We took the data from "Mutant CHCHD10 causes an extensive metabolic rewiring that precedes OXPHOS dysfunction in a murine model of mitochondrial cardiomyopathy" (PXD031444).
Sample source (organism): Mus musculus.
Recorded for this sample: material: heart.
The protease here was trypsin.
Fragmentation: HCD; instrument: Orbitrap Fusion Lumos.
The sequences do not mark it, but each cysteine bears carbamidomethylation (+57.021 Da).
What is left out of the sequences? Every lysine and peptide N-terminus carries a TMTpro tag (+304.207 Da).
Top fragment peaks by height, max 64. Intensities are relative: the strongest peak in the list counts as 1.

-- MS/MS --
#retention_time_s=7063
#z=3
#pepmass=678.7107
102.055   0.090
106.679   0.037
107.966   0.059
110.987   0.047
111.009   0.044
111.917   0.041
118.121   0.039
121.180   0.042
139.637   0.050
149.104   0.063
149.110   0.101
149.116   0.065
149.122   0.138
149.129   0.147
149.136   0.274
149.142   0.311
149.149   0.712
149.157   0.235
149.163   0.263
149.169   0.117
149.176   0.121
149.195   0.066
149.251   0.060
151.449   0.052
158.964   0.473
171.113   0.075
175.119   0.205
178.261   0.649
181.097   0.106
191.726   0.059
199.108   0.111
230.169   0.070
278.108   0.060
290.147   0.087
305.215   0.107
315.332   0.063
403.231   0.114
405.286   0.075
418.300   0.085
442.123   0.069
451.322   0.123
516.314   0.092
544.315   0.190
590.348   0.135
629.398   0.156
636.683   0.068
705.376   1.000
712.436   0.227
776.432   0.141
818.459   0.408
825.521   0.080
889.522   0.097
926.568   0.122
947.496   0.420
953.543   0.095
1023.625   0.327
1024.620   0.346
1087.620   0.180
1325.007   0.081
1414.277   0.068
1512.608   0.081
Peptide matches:
1. LGDDLEPTLM(+15.99)LLLDR (confidence 0.99)
Molecular formula: C83[13C]7H153N19[15N]2O29S; Theoretical neutral mass: 2033.1039 Da; Mass error: +3.1 ppm; Matched intensity: 46%; Bond coverage: 12 of 14; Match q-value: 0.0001; Protein match: Cullin-associated NEDD8-dissociated protein 2 (Cand2, Q6ZQ73); Position in protein: 605-619; Measured neutral mass: 2033.110 Da
Ions assigned:
102.055: immonium E
175.119: y1
290.147: y2
305.215: whole tag
403.231: y3
418.300: b1
516.314: y4
544.315: y9^2
590.348: b3
629.398: y5
705.376: b4
712.436: y6-CH4SO
776.432: y6
818.459: b5
825.521: y7-CH4SO
889.522: y7
926.568: y8-CH4SO
947.496: b6
1023.625: y9-CH4SO
1024.620: y9-CH4SO 13C
1087.620: y9